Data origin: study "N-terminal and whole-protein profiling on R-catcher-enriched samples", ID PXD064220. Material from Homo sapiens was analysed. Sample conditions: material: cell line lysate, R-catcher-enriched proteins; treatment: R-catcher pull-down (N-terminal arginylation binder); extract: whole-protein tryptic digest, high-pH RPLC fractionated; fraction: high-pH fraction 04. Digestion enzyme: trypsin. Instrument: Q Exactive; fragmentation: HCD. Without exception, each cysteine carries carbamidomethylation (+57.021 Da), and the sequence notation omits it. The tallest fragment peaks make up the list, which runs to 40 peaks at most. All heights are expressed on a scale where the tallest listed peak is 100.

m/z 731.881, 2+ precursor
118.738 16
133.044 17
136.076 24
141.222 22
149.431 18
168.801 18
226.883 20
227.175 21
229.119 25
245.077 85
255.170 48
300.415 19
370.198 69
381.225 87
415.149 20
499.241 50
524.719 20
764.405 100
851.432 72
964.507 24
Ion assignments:
381.225  y3
764.405  y7
851.432  y8
255.170  b2
370.198  b3
499.241  b4
227.175  a2
229.119  internal-LD
245.077  internal-DE
Candidate: (fo)-LLDELSPNTAPHK (0.90)
Elemental formula: C64H103N17O22 | Monoisotopic mass: 1461.7464 Da | Matched intensity: 72% | Cleavages seen: 6 of 12 | Taxon: Homo sapiens | Residues whose order the peaks leave open: L1-L2, P7-A10, P11-K13